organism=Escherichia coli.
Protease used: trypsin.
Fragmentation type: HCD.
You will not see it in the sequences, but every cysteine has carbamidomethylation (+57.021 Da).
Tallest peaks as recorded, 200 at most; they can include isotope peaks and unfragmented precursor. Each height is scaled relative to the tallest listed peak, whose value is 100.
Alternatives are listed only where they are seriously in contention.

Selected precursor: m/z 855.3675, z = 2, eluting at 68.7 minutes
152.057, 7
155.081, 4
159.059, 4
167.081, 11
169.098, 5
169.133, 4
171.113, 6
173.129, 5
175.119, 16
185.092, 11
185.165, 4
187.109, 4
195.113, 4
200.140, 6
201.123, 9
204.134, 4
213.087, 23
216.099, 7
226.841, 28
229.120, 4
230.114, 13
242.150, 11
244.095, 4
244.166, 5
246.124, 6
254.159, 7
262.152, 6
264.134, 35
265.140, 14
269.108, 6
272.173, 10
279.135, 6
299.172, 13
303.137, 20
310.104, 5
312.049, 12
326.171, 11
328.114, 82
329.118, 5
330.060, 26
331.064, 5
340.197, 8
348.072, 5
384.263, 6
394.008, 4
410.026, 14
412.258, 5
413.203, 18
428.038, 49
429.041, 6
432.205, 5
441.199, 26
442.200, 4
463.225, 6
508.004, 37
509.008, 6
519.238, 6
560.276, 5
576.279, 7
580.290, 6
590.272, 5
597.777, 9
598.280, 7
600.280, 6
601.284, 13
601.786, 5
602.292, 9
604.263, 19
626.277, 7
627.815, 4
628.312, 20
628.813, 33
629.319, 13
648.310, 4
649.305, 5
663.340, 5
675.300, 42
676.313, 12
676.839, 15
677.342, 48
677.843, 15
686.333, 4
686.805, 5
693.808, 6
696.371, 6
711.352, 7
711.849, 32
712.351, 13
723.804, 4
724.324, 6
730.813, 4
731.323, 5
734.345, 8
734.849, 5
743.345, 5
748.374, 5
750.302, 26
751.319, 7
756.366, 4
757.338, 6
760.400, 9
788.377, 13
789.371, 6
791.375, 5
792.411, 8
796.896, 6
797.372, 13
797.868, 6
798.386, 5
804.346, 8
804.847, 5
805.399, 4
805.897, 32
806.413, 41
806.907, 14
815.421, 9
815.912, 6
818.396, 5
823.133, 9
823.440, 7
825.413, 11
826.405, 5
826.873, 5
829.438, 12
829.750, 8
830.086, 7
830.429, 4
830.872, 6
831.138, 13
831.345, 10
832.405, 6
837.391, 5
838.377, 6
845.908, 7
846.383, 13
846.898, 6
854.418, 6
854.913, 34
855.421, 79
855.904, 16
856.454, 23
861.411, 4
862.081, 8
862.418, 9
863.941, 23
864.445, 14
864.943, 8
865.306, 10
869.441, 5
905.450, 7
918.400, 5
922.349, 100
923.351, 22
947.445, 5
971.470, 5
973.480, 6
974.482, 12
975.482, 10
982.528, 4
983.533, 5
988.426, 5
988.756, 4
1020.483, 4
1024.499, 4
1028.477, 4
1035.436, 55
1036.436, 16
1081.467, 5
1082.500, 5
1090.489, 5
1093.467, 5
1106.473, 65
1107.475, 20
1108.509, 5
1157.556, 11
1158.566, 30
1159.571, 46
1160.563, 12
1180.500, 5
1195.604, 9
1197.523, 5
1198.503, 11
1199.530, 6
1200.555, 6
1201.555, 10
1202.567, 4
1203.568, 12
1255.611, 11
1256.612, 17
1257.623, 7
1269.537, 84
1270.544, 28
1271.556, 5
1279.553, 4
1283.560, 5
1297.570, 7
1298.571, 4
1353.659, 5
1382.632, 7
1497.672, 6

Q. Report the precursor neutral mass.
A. 1708.720 Da, calculated as (m/z − 1.00728) × 2.

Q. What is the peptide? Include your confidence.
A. DPDIYAIGDCASCPR
Est. probability: 0.99

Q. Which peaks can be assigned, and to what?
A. 175.119 -> y1, 185.092 -> a2, 213.087 -> b2, 242.150 -> int AIG, 254.159 -> y2-H2O, 272.173 -> y2, 310.104 -> b3-H2O, 326.171 -> int PDI, 328.114 -> b3, 329.118 -> b3 M+1, 413.203 -> a4, 432.205 -> y3, 441.199 -> b4, 442.200 -> b4 M+1, 519.238 -> y4, 560.276 -> int PDIYA, 590.272 -> y5, 604.263 -> b5, 675.300 -> b6, 750.302 -> y6, 788.377 -> b7, 922.349 -> y8, 923.351 -> y8 M+1, 1035.436 -> y9, 1036.436 -> y9 M+1, 1106.473 -> y10, 1107.475 -> y10 M+1, 1269.537 -> y11, 1270.544 -> y11 M+1, 1271.556 -> y11 M+2, 1382.632 -> y12

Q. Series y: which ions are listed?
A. y1, y2, y3, y4, y5, y6, y8, y9, y10, y11 and y12.

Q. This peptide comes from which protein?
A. Type II NADH:quinone oxidoreductase (ndh, P00393), residues 307 to 321.

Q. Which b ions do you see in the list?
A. b2, b3, b4, b5, b6 and b7.